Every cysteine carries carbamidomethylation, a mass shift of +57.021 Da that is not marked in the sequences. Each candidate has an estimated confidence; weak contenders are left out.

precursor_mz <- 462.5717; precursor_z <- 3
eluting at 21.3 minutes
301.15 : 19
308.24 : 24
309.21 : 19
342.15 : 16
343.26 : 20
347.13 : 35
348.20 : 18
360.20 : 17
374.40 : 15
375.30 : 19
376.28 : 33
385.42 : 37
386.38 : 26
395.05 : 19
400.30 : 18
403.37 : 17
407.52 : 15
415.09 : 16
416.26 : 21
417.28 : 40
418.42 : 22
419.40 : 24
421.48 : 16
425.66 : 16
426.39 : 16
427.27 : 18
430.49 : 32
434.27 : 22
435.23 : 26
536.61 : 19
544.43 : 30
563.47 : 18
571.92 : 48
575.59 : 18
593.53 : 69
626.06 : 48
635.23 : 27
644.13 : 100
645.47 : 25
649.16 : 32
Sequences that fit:
* VTNHDSSTNGLIK (prob. 0.98)
Elemental formula: C57H96N18O22
Monoisotopic mass: 1384.6947 Da
Mass error: -1.0 ppm
Bonds covered: 6 of 12
Species: Trypanosoma cruzi
Observed mass: 1384.693 Da
Peaks accounted for: 644.13 [y12^2+] | 593.53 [y11^2+] | 430.49 [y4] | 544.43 [y5] | 435.23 [b4-NH3] | 645.47 [y6] | 434.27 [b4-H2O] | 536.61 [y10^2+]

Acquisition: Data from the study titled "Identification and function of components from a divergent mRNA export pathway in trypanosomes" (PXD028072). Sample species: Trypanosoma cruzi Dm28c. Protease for the digest: trypsin. Instrument: LTQ Orbitrap XL ETD. Low-resolution MS/MS; allow 0.5 m/z on fragment masses.